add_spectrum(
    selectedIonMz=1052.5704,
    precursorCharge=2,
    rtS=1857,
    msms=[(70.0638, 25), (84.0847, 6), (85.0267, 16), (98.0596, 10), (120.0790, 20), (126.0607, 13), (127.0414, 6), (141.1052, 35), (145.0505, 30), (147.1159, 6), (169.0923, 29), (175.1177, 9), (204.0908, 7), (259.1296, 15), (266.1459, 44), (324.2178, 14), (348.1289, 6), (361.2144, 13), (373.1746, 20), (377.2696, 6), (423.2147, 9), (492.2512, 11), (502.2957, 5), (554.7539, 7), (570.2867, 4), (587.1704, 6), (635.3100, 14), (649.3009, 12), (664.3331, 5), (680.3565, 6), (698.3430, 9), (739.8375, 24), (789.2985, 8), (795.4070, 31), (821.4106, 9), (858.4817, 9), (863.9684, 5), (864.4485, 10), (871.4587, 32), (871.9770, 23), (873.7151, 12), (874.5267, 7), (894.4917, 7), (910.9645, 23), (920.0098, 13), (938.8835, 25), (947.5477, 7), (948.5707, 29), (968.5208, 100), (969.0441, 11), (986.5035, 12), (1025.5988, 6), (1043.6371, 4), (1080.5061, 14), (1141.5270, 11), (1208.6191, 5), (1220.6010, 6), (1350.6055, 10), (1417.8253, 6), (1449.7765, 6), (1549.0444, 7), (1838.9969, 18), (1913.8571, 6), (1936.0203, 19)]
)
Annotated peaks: {"70.06": "P immonium", "120.08": "F immonium", "141.11": "a2", "147.12": "y1", "169.09": "b2", "259.13": "y2-NH3", "266.15": "b3", "423.21": "y3", "502.30": "PPPPI internal", "570.29": "y4", "649.30": "PQFFE internal", "680.36": "y5-H2O", "698.34": "y5", "795.41": "y6", "871.46": "y15 2+", "894.49": "y7", "910.96": "y16-H2O 2+", "920.01": "y16 2+", "968.52": "y17 2+", "1025.60": "b10", "1208.62": "y10", "1839.00": "y16", "1936.02": "y17"}
Best hit: APPPPPILLEQGVPQFFEK (confidence 99%)
Molecular formula: C102H154N22O26
Intensity explained: 51%
Backbone bonds with an ion: 11 of 18
Neutral mass: 2103.126 Da
Residues whose order the peaks leave open: A1-P2, P5-L9, Q11-G12, F17-E18

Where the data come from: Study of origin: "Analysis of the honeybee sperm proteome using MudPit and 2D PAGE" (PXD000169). Biological source: Apis mellifera. Recorded for this sample: material: sperm; time: adult male, 2-3 weeks after emergence; method: MudPIT, strong cation exchange then C18, Agilent QTOF. The sample was digested using trypsin.